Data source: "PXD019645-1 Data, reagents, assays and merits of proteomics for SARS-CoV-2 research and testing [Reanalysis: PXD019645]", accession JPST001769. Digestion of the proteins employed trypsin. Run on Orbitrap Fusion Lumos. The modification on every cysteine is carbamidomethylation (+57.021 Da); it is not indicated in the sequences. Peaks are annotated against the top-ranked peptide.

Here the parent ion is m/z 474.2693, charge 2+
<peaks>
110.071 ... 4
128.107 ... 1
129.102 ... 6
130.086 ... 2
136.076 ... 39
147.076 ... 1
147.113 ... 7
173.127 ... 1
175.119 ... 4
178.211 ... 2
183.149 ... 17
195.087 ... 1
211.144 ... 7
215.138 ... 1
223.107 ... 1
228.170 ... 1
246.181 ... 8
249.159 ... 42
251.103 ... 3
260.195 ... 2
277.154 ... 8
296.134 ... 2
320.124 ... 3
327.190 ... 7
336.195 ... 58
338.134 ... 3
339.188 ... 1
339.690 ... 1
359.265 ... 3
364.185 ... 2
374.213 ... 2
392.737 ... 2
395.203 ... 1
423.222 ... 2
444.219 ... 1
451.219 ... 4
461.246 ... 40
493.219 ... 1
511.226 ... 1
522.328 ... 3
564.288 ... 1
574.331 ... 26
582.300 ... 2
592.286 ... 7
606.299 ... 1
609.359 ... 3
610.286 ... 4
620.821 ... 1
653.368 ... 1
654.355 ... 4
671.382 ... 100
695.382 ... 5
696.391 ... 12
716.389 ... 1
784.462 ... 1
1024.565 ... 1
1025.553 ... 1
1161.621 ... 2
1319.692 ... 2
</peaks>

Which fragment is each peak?
175.119 → y1+
461.246 → y4+
671.382 → y6+
336.195 → y6++
784.462 → y7+
392.737 → y7++
277.154 → b2+
444.219 → y4-NH3+
653.368 → y6-H2O+
654.355 → y6-NH3+
327.190 → y6-H2O++
249.159 → a2+
183.149 → internal LP-CO
211.144 → internal LP
136.076 → imm(Y)

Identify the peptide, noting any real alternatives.
YLPLSQAR (0.99)

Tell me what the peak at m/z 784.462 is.
m/z 784.462 is identified as y7+, representing the last 7 residues (LPLSQAR), charge 1+.

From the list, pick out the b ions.
b2.